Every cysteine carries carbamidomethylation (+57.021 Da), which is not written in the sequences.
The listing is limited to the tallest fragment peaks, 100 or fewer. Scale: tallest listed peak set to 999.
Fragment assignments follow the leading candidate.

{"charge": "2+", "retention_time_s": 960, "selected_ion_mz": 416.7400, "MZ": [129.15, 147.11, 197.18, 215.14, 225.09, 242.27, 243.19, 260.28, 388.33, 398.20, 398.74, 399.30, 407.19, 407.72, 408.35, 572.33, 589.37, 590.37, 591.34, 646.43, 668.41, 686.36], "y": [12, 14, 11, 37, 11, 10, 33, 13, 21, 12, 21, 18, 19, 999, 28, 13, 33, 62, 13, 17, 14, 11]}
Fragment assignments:
ion	m/z
precursor-H2O++	407.72
y5	590.37
a2	215.14
y3	388.33
y1	147.11
y5 13C	591.34
First choice: ELSDKIK (prob. 99%)
Modifications: none; Formula: C36H65N9O13; Monoisotopic mass: 831.4702 Da; Error: -5.7 ppm; Backbone bonds with an ion: 3 of 6; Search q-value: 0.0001; Species: Prymnesium parvum

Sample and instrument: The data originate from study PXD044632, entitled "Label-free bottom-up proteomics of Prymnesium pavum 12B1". Species of origin: Prymnesium parvum. Recorded for this sample: strain: 12B1; material: lyophilized cell pellet; extract: tryptic peptides (urea/SDS lysate). Proteins were proteolysed with trypsin. The instrument in this experiment was Orbitrap Fusion; ions were fragmented by CID. Fragment m/z values are accurate only to about 0.5.